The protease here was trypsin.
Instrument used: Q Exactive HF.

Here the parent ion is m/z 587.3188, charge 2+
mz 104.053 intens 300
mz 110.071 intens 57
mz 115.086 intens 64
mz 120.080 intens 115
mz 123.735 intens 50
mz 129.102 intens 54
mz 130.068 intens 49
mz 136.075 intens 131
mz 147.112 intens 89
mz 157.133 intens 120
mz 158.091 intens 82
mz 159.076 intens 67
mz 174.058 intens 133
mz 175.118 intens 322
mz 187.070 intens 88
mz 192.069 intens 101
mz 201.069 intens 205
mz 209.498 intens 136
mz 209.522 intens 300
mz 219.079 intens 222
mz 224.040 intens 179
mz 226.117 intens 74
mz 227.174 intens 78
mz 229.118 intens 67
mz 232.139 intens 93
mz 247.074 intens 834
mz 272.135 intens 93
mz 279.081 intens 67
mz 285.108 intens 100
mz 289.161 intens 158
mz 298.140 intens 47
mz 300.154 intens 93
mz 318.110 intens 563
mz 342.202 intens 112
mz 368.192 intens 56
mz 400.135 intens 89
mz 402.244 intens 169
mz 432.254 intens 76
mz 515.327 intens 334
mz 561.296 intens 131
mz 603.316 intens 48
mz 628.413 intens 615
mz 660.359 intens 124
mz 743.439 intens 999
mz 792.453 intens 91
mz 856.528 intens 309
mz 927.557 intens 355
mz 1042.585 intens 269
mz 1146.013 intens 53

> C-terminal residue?
Residue: arginine (R).

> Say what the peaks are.
175.118 (y1); 289.161 (y2); 402.244 (y3); 515.327 (y4); 628.413 (y5); 743.439 (y6); 856.528 (y7); 927.557 (y8); 1042.585 (y9); 247.074 (b2); 318.110 (b3); 158.091 (y1-NH3); 272.135 (y2-NH3); 219.079 (a2); 159.076 (internal DA-CO); 187.070 (internal DA); 227.174 (internal LL); 229.118 (internal LD); 300.154 (internal DAL); 342.202 (internal LDL); 104.053 (immonium M)

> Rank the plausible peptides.
MDALDLLLNR (0.99)

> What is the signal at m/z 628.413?
The ion observed at m/z 628.413 is y5. It represents the last 5 residues (LLLNR), charge 1+.

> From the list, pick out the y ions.
y1, y2, y3, y4, y5, y6, y7, y8 and y9.

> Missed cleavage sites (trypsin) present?
No, none.